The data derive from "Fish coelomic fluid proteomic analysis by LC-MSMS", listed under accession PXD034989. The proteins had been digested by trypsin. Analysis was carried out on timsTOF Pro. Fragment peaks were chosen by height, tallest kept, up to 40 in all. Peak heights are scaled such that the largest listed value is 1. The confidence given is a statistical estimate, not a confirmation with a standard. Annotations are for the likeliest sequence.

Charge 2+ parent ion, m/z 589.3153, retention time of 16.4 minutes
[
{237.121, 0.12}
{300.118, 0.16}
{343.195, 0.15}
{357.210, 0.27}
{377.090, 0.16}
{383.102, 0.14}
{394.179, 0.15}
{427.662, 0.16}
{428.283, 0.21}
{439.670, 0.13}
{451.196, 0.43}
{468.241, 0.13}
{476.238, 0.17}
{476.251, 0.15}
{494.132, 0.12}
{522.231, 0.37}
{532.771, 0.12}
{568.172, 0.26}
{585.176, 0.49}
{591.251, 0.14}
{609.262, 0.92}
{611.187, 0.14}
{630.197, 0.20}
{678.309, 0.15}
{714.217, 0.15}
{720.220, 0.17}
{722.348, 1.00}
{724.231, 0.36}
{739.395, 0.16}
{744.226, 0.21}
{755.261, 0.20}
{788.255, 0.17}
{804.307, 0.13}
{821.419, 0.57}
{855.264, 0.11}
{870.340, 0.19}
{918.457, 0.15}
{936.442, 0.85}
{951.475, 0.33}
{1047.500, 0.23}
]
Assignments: 394.179 (y3) | 451.196 (y4) | 522.231 (y5) | 609.262 (y6) | 722.348 (y7) | 821.419 (y8) | 936.442 (y9) | 532.771 (y10^2) | 357.210 (b3) | 591.251 (y6-H2O) | 1047.500 (y10-NH3) | 343.195 (internal KDV)
Candidate: LKDVLSAGC(cam)SK, very strong, 99%
Modified residues: carbamidomethylation on C9 | Chemical formula: C49H88N14O17S | Theoretical neutral mass: 1176.6173 Da | Mass error: -1.0 ppm | Explained intensity: 50% | Bond coverage: 8 of 10 | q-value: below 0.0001 | Measured neutral mass: 1176.616 Da | Order taken from the database: C9-K11